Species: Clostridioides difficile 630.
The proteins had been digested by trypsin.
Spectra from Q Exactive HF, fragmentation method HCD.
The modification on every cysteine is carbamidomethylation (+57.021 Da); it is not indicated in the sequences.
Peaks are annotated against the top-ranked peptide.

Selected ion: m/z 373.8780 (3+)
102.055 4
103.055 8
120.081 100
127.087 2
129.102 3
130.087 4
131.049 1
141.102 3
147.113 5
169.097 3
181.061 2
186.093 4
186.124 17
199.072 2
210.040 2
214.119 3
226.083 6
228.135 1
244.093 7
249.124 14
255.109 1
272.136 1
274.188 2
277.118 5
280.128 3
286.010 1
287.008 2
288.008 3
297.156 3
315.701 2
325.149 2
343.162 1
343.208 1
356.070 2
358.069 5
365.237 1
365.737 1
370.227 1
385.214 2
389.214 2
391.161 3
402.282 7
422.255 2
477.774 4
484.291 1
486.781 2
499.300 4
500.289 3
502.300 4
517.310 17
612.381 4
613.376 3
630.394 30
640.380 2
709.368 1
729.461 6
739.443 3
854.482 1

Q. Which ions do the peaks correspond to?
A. 147.11 -> y1 | 402.28 -> y3 | 517.31 -> y4 | 630.39 -> y5 | 315.70 -> y5^2 | 729.46 -> y6 | 365.24 -> y6^2 | 422.26 -> y7^2 | 486.78 -> y8^2 | 277.12 -> b2 | 391.16 -> b3 | 129.10 -> y1-H2O | 130.09 -> y1-NH3 | 499.30 -> y4-H2O | 612.38 -> y5-H2O | 477.77 -> y8-H2O^2 | 249.12 -> a2 | 186.12 -> internal NV-CO | 214.12 -> internal NV | 226.08 -> internal EN-H2O | 244.09 -> internal EN | 272.14 -> internal DR | 325.15 -> internal ENV-H2O | 343.16 -> internal ENV | 484.29 -> internal VLDR | 102.06 -> E immonium | 120.08 -> F immonium

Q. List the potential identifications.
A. FENVLDRVK
Confidence in the match: 99%

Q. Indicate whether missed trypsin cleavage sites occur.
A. 1 found, after R7.

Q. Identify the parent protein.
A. Pyruvate, phosphate dikinase (ppdK, Q181Z4), residues 153 to 161.

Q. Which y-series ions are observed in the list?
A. y1, y3, y4, y5, y6, y7 and y8.

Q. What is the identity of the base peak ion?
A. m/z 120.081 represents F immonium, namely the immonium ion of phenylalanine.